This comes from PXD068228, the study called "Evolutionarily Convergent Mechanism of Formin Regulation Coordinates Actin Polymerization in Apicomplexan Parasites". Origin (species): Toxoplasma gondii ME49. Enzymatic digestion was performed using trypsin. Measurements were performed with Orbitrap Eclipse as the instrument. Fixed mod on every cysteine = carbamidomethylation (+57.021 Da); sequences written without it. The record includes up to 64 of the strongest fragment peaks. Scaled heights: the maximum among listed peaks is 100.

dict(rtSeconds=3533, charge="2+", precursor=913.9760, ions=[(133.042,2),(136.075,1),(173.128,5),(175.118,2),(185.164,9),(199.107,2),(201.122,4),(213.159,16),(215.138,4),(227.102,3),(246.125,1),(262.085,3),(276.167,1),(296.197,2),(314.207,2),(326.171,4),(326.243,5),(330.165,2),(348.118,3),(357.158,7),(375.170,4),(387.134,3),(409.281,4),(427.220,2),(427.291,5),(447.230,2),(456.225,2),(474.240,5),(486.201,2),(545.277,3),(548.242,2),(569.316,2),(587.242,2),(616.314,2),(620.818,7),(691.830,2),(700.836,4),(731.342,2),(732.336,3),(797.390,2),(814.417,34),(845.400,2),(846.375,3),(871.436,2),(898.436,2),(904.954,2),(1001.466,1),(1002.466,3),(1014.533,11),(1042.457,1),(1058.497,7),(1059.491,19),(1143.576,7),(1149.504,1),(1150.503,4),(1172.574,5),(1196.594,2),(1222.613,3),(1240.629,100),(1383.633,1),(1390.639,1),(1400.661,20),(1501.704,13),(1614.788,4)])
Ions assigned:
y1 +R 175.118
y4 +GQN 474.240
y5 +A 545.277
y6 +A 616.314
y8 +PT 814.417
y10 +VT 1014.533
y11 +E 1143.576
y12 +P 1240.629
y12++ 620.818
y13 +C 1400.661
y13++ 700.836
y14 +T 1501.704
y15 +L 1614.788
b2 +IV 213.159
b3 +L 326.243
b4 +T 427.291
y8-NH3 797.390
y9-NH3 898.436
y12-H2O 1222.613
y13-NH3 1383.633
y13-H2O++ 691.830
b4-H2O 409.281
b5-H2O 569.316
a2 185.164
internal VT-CO 173.128
internal TP 199.107
internal VT 201.122
internal LT 215.138
internal PE 227.102
internal TC 262.085
internal VLT-H2O 296.197
internal VLT 314.207
internal PEV 326.171
internal EVT 330.165
internal LTC-H2O 357.158
internal LTC 375.170
internal CPE 387.134
internal PEVT 427.220
internal CPEV 486.201
imm C(cam) 133.042
Possible identities: {"IVLTCPEVTPTAAGQNR": "99%"}
Molecular formula: C77H131N23O26S
Mass error: +1.0 ppm
Share of listed intensity explained: 80%
Backbone bonds with an ion: 11 of 16
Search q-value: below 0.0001
Protein match: Transmembrane protein (TGME49_230510, A0A125YP30)
Residues: 244-260
Order taken from the database: I1-V2, V8-T9, P10-T11, G14-N16